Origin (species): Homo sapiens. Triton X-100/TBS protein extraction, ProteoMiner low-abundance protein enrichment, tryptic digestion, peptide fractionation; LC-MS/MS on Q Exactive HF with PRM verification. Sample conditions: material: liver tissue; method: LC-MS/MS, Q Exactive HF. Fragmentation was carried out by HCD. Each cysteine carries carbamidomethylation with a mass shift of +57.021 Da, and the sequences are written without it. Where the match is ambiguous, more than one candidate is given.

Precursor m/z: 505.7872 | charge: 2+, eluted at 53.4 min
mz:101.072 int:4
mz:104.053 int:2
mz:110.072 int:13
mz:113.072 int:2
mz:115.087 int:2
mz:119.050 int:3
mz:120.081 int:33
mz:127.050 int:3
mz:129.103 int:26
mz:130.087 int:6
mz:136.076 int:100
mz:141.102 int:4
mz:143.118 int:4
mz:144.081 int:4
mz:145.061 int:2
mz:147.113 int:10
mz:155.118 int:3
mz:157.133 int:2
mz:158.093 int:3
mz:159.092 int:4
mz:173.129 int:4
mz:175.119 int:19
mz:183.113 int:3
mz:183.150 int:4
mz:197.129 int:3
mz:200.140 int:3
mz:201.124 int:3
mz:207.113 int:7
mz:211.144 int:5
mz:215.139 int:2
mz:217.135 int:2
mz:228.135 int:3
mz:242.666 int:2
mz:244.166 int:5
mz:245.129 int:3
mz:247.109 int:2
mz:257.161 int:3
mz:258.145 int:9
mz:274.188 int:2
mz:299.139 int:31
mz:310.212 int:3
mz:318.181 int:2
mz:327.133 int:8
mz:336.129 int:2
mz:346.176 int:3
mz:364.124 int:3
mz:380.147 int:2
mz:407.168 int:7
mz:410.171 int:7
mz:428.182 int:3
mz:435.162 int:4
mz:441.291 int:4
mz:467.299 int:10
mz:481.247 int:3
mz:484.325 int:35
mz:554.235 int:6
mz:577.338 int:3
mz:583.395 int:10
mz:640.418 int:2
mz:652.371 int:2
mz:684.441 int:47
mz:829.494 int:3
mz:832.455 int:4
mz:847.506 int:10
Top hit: YYTVPLVR
Probability correct: 0.99
Mods: none; Precursor mass error: +0.2 ppm; Share of listed intensity explained: 60%; Protein's organism: Homo sapiens; Order not fixed by the main ion series: P5-L6
Fragment annotation: immonium Y = 136.076 | y1-NH3 = 158.093 | internal TV-CO = 173.129 | y1 = 175.119 | internal TV-H2O = 183.113 | internal PL-CO = 183.150 | internal VP = 197.129 | internal TV = 201.124 | internal PL = 211.144 | y4++ = 242.666 | y2-NH3 = 257.161 | y2 = 274.188 | a2 = 299.139 | internal VPL = 310.212 | b2 = 327.133 | b3-H2O = 410.171 | b3 = 428.182 | y4-NH3 = 467.299 | y4 = 484.325 | y5 = 583.395 | y6 = 684.441 | y7-H2O = 829.494 | y7 = 847.506